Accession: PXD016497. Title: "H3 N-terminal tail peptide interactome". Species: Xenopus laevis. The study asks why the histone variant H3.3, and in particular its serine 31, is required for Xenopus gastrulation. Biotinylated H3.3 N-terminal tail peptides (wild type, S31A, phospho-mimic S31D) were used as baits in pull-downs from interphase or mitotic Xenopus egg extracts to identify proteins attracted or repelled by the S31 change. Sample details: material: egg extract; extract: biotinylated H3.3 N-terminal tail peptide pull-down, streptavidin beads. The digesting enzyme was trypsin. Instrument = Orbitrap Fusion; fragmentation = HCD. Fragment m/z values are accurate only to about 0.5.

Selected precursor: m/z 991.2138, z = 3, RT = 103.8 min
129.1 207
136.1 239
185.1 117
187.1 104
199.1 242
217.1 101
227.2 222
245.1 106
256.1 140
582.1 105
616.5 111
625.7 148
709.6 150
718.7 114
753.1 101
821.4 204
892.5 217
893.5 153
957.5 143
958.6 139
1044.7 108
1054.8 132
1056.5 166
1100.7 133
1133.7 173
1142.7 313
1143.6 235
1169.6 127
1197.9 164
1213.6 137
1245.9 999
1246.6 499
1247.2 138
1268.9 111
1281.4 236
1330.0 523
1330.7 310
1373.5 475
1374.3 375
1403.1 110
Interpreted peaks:
m/z 821.4: y7
m/z 892.5: y8 +A
m/z 1142.7: y10 +SY
m/z 1245.9: y23(2+)
m/z 1281.4: y24(2+) +A
m/z 1330.0: y25(2+) +P
m/z 1373.5: y26(2+) +S
m/z 227.2: b2 +LL
m/z 199.1: a2
m/z 136.1: imm Y
m/z 893.5: y8 13C
m/z 1143.6: y10 13C
Best hit: LLSPAPQGALRIEPAESVSYATALLFTR
Chance of being right: 0.90
Other possibilities: nothing close
Molecular formula: C135H219N35O40 | Theoretical neutral mass: 2970.6179 Da | Matched intensity: 48% | Bond coverage: 7 of 27 | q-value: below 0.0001 | From protein: Glycosylated lysosomal membrane protein A (glmp-a, Q6AX53)